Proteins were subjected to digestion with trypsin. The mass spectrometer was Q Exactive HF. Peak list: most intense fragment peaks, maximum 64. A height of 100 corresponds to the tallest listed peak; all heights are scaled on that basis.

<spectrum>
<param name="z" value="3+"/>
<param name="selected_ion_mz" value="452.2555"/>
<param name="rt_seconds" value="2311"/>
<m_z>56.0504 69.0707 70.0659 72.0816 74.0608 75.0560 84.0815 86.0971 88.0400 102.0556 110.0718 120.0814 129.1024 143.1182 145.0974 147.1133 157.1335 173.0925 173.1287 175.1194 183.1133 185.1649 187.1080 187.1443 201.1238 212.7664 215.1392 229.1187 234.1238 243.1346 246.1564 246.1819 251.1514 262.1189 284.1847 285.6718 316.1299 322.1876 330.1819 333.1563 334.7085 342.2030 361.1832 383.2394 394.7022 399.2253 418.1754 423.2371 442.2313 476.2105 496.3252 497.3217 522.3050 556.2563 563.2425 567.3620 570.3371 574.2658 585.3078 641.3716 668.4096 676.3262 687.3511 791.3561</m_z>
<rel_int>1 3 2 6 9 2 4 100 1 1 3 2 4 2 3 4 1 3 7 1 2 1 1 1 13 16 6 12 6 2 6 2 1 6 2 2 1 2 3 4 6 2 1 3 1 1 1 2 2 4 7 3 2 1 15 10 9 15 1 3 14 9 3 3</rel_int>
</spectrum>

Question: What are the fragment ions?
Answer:
- imm(L/I), 86.10
- b5, 574.27
- y6, 668.41
- y5, 567.36
- y1++, 74.06
- y4, 496.33
- int IT, 215.14
- imm(V), 72.08
- y6++, 334.71
- y1-H2O, 129.10
- imm(K-NH3), 84.08
- y1, 147.11
- imm(H), 110.07
- b6, 687.35
- y3, 383.24
- int TA, 173.09
- int TA-CO, 145.10
- y2, 246.18
- y5++, 284.18
- int TALH, 423.24
- int ALH, 322.19
- int IT-CO, 187.14
- b7++, 394.70
- int LH, 251.15
- b3, 418.18
- imm(E), 102.06
- b5-H2O, 556.26
- int EVGI, 399.23

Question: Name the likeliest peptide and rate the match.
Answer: C(+57.02)KEVGITALHVK
Estimated confidence: near certain
Apparently also in the isolation window: LDISDDAR, 2+, precursor 452.72. Ions: y1 175.12, b2 229.12, y2 246.16, b3 342.20, y3 361.18, y4 476.21, y5 563.24, y6 676.33, y7 791.36